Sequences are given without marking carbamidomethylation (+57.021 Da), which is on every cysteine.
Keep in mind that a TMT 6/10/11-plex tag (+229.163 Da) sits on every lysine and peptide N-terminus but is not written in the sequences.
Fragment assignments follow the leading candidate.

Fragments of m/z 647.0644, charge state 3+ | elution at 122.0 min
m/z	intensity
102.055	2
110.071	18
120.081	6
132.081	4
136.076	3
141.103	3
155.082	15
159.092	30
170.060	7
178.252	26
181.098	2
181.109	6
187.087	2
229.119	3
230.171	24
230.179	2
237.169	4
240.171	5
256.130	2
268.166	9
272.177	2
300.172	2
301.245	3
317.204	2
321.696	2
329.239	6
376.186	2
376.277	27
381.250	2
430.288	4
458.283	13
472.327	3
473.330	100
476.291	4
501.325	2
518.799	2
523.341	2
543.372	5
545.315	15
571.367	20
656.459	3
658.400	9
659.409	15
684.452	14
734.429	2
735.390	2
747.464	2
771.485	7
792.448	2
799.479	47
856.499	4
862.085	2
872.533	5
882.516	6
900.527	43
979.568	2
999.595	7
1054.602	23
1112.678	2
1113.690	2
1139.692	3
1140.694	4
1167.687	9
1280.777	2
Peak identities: immonium E (102.06), internal PG (155.08), immonium W (159.09), internal LD (229.12), tag ion (230.17), y2 2+ (237.17), internal TPG (256.13), internal PGL (268.17), internal LW-CO (272.18), internal LW (300.17), a1 (301.25), y3-NH3 2+ (321.70), b1 (329.24), y1 (376.28), internal PGLL (381.25), a2 (430.29), b2 (458.28), y2 (473.33), a3 (543.37), b3 (571.37), a4 (656.46), y3 (659.41), b4 (684.45), a5 (771.49), b5 (799.48), a6 (872.53), b6-H2O (882.52), b6 (900.53), b7-H2O (979.57), b8 (1054.60), a9 (1139.69), y8 (1140.69), b9 (1167.69), b10 (1280.78)
Proposed peptides: {"VELLDTPGLLWPK": 0.99}
Modified residues: only the fixed ones; Formula: C87[13C]8H153N17[15N]2O23; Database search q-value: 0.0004; Source protein: Ribosome biogenesis GTPase A (Dhaf_3753, B8FRK9)

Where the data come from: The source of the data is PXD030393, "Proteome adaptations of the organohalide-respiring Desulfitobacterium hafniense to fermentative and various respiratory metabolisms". Sample origin: Desulfitobacterium hafniense DCB-2. Sample details: strain: DCB-2; material: cells; extract: OFF-Gel peptide fraction; fraction: 01. Proteolysis was carried out with trypsin. Acquisition: HCD on Orbitrap Fusion Lumos.